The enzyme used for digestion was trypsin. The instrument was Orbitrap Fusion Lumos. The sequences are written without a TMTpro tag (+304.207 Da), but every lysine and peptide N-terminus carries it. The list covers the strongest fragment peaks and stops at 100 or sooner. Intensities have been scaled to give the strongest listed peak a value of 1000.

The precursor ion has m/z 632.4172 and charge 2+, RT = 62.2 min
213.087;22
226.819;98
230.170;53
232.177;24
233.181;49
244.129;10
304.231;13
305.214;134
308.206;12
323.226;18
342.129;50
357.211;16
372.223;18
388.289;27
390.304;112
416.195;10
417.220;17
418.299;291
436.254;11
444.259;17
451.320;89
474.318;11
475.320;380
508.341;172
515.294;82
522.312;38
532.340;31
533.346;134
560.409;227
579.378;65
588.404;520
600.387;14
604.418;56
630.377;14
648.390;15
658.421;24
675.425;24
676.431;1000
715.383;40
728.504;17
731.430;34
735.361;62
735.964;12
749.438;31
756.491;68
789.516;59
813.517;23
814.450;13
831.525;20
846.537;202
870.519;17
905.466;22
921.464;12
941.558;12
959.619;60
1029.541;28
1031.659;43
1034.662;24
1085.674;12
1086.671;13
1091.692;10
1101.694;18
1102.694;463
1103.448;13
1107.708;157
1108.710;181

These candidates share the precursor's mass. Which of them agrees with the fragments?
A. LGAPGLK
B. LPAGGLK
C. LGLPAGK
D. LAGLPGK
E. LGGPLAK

C fits best. Tally of matched b and y ions: 6 for A, 4 for B, 11 for C, 6 for D and 7 for E.

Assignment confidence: 0.99
Peak identities:
- 676.431: y(4)
- 588.404: b(3)
- 475.320: b(2)
- 418.299: b(1)
- 560.409: a(3)
- 846.537: y(6)
- 508.341: y(2)
- 305.214: whole tag
- 390.304: a(1)
- 451.320: y(1)
- 756.491: b(5)
- 579.378: y(3)
- 789.516: y(5)
- 658.421: y(4)-H2O
- 813.517: b(6)